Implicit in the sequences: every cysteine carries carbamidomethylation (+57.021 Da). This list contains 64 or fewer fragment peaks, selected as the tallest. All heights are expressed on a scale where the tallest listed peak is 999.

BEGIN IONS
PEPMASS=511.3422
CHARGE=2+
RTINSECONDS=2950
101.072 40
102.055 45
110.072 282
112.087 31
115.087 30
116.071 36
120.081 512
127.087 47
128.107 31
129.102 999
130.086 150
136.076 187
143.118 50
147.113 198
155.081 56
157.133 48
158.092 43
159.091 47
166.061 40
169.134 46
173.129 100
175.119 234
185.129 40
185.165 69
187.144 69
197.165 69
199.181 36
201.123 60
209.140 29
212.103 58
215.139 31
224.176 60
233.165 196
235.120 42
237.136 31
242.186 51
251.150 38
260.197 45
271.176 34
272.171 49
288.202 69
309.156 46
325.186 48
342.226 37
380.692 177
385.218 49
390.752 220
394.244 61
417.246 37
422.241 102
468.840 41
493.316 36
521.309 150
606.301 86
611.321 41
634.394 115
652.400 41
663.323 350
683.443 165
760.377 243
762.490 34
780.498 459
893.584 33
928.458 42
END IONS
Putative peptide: KLPPNIVLK
Assignment confidence: very strong
Mods: none; Chemical formula: C49H88N12O11; Precursor error: +0.3 ppm; Backbone bonds with an ion: 5 of 8; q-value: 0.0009; Source protein: Specifically androgen-regulated gene protein (SARG, Q9BW04); Taxon: Homo sapiens; Observed mass: 1020.670 Da; Residues whose order the peaks leave open: P4-V7
Fragment assignments: {"147.113": "y1", "260.197": "y2", "683.443": "y6", "342.226": "y6++", "780.498": "y7", "390.752": "y7++", "893.584": "y8", "242.186": "b2", "762.490": "b7", "129.102": "y1-H2O", "130.086": "y1-NH3", "224.176": "b2-H2O", "309.156": "internal-PPN", "325.186": "internal-PNI", "422.241": "internal-LPPN", "521.309": "internal-PPNIV", "634.394": "internal-PPNIVL"}

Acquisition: Sample organism: Homo sapiens. The protease used was trypsin. Mass spectrometer: Q Exactive Plus. Fragmentation method: HCD.